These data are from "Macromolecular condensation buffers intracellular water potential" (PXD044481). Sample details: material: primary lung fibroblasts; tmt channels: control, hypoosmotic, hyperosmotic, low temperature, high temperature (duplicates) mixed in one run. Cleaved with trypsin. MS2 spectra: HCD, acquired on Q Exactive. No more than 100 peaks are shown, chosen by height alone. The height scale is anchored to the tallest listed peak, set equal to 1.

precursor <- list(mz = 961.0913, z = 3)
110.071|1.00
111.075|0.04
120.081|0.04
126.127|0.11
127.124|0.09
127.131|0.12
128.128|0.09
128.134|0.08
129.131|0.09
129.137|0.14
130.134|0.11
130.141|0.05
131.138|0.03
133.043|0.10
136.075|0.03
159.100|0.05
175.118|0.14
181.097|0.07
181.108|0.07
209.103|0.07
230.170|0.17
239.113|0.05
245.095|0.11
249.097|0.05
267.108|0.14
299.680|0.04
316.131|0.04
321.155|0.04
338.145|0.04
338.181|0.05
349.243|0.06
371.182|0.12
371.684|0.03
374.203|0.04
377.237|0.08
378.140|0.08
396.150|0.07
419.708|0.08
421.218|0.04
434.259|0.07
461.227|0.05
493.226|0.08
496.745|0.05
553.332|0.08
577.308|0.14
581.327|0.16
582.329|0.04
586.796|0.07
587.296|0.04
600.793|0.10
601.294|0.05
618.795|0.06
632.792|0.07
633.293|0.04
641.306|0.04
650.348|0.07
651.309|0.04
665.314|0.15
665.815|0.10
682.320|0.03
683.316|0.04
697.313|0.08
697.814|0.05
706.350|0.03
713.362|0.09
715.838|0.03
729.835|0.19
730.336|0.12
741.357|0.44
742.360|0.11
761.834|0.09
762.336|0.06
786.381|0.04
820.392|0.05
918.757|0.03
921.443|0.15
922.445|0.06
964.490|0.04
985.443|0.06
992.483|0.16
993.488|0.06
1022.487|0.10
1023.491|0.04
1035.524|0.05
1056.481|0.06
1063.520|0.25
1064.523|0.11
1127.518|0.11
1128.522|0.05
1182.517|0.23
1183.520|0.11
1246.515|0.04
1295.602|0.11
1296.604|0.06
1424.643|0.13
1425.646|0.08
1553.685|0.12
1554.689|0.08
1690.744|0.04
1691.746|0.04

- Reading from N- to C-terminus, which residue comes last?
  That is arginine (R).

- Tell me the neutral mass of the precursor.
  2880.252 Da, where the mass equals 3 times (m/z − 1.00728).

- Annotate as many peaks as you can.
  imm H: 110.071
imm H iso1: 111.075
imm F: 120.081
reporter ion: 126.127
reporter ion: 127.124
reporter ion: 127.131
reporter ion: 128.128
reporter ion: 128.134
reporter ion: 129.131
reporter ion: 129.137
reporter ion: 130.134
reporter ion: 130.141
reporter ion: 131.138
imm C(cam): 133.043
imm Y: 136.075
y1: 175.118
intact tag: 230.170
int PM[+15.9949]A: 316.131
y5^2: 321.155
int AHE: 338.145
y2: 338.181
a1: 349.243
b1: 377.237
int HEE-H2O: 378.140
int HEE: 396.150
y3-CH4SO: 421.218
b2: 434.259
y8-CH4SO^2: 461.227
y8^2: 493.226
a3: 553.332
y5-CH4SO: 577.308
b3: 581.327
b3 iso1: 582.329
b9^2: 632.792
b9^2 iso1: 633.293
y5: 641.306
b10^2: 697.313
b10^2 iso1: 697.814
y6-CH4SO: 706.350
a4: 713.362
b4: 741.357
b4 iso1: 742.360
b11^2: 761.834
b11^2 iso1: 762.336
b5-H2O: 820.392
y8-CH4SO: 921.443
y8-CH4SO iso1: 922.445
b6: 985.443
b7-CH4SO: 992.483
b7-CH4SO iso1: 993.488
y9-CH4SO: 1022.487
y9-CH4SO iso1: 1023.491
b7: 1056.481
b8-CH4SO: 1063.520
b8-CH4SO iso1: 1064.523
b8: 1127.518
b8 iso1: 1128.522
y10-CH4SO: 1182.517
y10-CH4SO iso1: 1183.520
y10: 1246.515
y11-CH4SO: 1295.602
y11-CH4SO iso1: 1296.604
y12-CH4SO: 1424.643
y12-CH4SO iso1: 1425.646
y13-CH4SO: 1553.685
y13-CH4SO iso1: 1554.689
y14-CH4SO: 1690.744
y14-CH4SO iso1: 1691.746

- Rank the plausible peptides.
  [+229.1629]-FGFC[+57.0215]PM[+15.9949]AAHEEIC[+57.0215]TTNEGVM[+15.9949]YR
Posterior probability: 99%

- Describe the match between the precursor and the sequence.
  The computed m/z is 961.0920; the error is therefore -0.8 ppm.

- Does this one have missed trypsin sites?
  None were missed.

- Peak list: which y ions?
  y1, y2, y5, y8 and y10.